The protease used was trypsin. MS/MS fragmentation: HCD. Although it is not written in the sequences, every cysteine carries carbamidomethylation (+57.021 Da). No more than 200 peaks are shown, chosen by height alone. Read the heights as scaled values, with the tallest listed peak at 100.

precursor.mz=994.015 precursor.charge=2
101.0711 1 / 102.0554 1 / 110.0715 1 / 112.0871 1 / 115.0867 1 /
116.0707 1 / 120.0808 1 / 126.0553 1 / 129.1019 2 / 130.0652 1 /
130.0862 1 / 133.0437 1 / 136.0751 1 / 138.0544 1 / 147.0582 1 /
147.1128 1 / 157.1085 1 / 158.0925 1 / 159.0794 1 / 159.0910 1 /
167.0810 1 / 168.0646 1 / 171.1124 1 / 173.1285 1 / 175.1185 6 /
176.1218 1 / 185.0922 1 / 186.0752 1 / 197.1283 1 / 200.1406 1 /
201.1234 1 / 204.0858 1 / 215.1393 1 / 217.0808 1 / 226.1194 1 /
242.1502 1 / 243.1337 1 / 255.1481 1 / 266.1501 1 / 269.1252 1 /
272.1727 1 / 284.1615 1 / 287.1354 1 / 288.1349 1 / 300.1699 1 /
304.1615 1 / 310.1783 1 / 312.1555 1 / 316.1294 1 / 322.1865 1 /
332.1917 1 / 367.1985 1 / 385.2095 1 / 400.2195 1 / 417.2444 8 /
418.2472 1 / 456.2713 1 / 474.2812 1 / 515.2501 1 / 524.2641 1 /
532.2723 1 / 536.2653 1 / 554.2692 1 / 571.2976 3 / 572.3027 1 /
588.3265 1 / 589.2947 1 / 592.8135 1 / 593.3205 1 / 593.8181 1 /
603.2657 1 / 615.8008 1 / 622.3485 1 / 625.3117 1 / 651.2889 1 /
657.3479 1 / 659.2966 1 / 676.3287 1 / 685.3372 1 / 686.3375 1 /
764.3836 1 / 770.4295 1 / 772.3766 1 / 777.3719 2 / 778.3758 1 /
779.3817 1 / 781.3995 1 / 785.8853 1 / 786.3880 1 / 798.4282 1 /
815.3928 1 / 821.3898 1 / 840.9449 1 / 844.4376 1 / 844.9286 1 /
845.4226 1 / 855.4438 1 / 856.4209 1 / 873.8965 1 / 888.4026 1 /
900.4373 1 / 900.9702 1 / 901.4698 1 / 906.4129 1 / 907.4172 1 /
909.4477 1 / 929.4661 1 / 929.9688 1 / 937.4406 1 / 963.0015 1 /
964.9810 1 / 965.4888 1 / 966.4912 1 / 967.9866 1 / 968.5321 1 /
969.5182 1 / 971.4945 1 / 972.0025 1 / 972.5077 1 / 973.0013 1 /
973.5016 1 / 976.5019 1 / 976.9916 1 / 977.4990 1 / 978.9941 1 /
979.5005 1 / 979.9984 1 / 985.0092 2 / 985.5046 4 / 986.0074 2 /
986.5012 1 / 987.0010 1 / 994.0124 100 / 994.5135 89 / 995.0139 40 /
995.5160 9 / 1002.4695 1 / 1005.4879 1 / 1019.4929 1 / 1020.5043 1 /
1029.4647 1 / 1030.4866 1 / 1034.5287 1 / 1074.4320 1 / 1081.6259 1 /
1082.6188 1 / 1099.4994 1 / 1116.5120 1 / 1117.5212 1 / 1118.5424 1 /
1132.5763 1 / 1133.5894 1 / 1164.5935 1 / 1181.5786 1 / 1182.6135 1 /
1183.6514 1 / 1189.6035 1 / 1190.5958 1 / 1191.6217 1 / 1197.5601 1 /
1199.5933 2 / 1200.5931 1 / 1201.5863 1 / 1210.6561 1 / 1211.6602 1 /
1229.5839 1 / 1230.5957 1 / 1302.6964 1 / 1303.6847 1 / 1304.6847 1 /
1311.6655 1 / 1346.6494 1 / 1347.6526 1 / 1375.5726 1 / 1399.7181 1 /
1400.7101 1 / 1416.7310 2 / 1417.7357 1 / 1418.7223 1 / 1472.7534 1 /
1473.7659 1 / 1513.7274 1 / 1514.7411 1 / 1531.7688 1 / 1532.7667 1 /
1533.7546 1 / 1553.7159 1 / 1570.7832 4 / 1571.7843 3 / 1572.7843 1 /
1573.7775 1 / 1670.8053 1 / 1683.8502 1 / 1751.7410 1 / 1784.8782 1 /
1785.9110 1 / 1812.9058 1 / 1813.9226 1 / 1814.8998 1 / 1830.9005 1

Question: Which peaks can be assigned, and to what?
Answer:
- 175.12: y1 +R
- 304.16: y2 +E
- 417.24: y3 +I
- 532.27: y4 +D
- 589.29: y5 +G
- 676.33: y6 +S
- 777.37: y7 +T
- 906.41: y8 +E
- 1019.49: y9 +I
- 1132.58: y10 +I
- 1189.60: y11 +G
- 1302.70: y12 +L
- 1416.73: y13 +N
- 1531.77: y14 +D
- 844.44: y15++ +R
- 900.97: y16++ +L
- 300.17: b2 +WL
- 456.27: b3 +R
- 571.30: b4 +D
- 685.34: b5 +N
- 798.43: b6 +L
- 855.44: b7 +G
- 968.53: b8 +I
- 1081.63: b9 +I
- 1210.66: b10 +E
- 1570.78: b14
- 785.89: b14++
- 1683.85: b15 +I
- 1812.91: b16 +E
- 157.11: y1-H2O
- 158.09: y1-NH3
- 287.14: y2-NH3
- 400.22: y3-NH3
- 515.25: y4-NH3
- 659.30: y6-NH3
- 888.40: y8-H2O
- 1002.47: y9-NH3
- 1399.72: y13-NH3
- 1513.73: y14-H2O
- 554.27: b4-NH3
- 781.40: b6-NH3
- 272.17: a2
- 657.35: a5
- 770.43: a6
- 985.01: p-H2O++
- 985.50: p-NH3++
- 994.01: p++
- 171.11: int LG
- 215.14: int IE-CO
- 243.13: int IE
- 102.06: E immonium
- 112.09: R-NH3 immonium
- 159.09: W immonium
- 176.12: y1 iso1
- 418.25: y3 iso1
- 572.30: b4 iso1
- 686.34: b5 iso1
- 778.38: y7 iso1
- 779.38: y7 iso2
- 786.39: b14++ iso1
- 901.47: y16++ iso1
- 907.42: y8 iso1
- 986.01: p-NH3++ iso1
- 986.50: p-NH3++ iso2
- 987.00: p-NH3++ iso3
- 994.51: p++ iso1
- 995.01: p++ iso2
- 995.52: p++ iso3
- 1020.50: y9 iso1
- 1133.59: y10 iso1
- 1211.66: b10 iso1
- 1400.71: y13-NH3 iso1
- 1417.74: y13 iso1
- 1514.74: y14-H2O iso1
- 1532.77: y14 iso1
- 1571.78: b14 iso1
- 1572.78: b14 iso2
- 1573.78: b14 iso3
- 1813.92: b16 iso1

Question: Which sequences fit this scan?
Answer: WLRDNLGIIETSGDIER, 99%

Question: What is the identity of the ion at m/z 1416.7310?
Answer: m/z 1416.7310 is labelled y13, which refers to the last 13 residues (NLGIIETSGDIER), charge 1+.

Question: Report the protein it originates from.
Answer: Glycerol kinase 2 (GK2, Q14410), residues 331 to 347.

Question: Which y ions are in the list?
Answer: y1, y2, y3, y4, y5, y6, y7, y8, y9, y10, y11, y12, y13, y14, y15 and y16.